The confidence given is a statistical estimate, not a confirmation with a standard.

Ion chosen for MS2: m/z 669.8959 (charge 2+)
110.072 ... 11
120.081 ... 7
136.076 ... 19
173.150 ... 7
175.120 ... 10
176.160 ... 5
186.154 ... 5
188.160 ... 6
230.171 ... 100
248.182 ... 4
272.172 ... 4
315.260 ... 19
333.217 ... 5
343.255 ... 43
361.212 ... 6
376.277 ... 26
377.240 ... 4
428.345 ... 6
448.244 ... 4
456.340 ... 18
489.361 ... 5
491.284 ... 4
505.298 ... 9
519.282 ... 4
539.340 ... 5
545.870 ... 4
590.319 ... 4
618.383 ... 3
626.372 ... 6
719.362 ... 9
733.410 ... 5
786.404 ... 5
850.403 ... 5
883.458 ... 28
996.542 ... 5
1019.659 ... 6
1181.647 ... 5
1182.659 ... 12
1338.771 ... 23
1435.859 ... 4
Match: [+229.1629]-LLPC[+57.0215]SYK[+229.1629]
Confidence: secure, 99%
Modified residues: a TMT 6/10/11-plex tag on the N-terminus, carbamidomethylation on C4 and a TMT 6/10/11-plex tag on K7 | Formula: C56[13C]8H105N11[15N]2O15S | Calculated mass: 1337.7783 Da | Error: -0.8 ppm | Matched intensity: 61% | Bond coverage: 6 of 6 | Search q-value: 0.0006 | Observed mass: 1337.777 Da | Residues the ladder does not order: none
Annotation:
- 136.076: imm Y
- 230.171: intact tag
- 315.260: a1
- 343.255: b1
- 376.277: y1
- 428.345: a2
- 456.340: b2
- 539.340: y2
- 626.372: y3
- 786.404: y4
- 883.458: y5
- 996.542: y6

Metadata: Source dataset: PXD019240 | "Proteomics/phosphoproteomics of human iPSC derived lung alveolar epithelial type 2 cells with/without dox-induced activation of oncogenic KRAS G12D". The sample was taken from Homo sapiens. Peptides were produced with trypsin as the protease. For these measurements the instrument was Q Exactive HF-X. Multiply charged fragments may be listed at their singly charged m/z, since the data were charge-deconvoluted.